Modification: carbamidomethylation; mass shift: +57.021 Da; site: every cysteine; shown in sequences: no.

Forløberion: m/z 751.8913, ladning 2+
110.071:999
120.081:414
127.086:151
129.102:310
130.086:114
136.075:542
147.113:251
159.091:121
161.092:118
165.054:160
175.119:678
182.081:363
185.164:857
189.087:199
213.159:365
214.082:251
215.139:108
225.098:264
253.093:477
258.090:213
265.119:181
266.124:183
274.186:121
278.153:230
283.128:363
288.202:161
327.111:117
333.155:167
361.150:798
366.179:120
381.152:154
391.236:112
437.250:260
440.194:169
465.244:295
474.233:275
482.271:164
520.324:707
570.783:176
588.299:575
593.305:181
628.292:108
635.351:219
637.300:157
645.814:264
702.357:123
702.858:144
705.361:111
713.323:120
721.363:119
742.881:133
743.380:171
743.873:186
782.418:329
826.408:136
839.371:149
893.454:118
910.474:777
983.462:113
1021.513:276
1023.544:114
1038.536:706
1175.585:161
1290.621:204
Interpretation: VLDHQQFDFVVR, very high
Modifications: none; Chemical formula: C69H103N19O19; Error: +0.2 ppm; Explained intensity: 61%; Bond coverage: 10 of 11; Observed mass: 1501.768 Da
Peak labels: 110.07 = immonium H, 185.16 = a_2, 910.47 = y_7, 520.32 = y_4, 1038.54 = y_8, 175.12 = y_1, 588.30 = y_9++, 253.09 = internal DH, 120.08 = immonium F, 213.16 = b_2, 782.42 = y_6, 465.24 = b_4, 1021.51 = y_8-NH3, 225.10 = internal DH-CO, 645.81 = y_10++, 437.25 = a_4, 635.35 = y_5, 1290.62 = y_10, 266.12 = internal HQ, 593.31 = b_5, 743.38 = precursor-NH3++, 1175.59 = y_9, 637.30 = y_10-NH3++, 381.15 = internal DHQ, 702.86 = y_11++ M+1, 742.88 = precursor-H2O++, 702.36 = y_11++, 274.19 = y_2, 366.18 = internal LDH, 721.36 = b_6, 893.45 = y_7-NH3, 983.46 = b_8

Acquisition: Sample species: Homo sapiens. Sample details: run type: fraction series; strain: HCCLM3; material: cells; health: hepatocellular carcinoma; method: Q Exactive, data-dependent LC-MS/MS. Frag. method: HCD.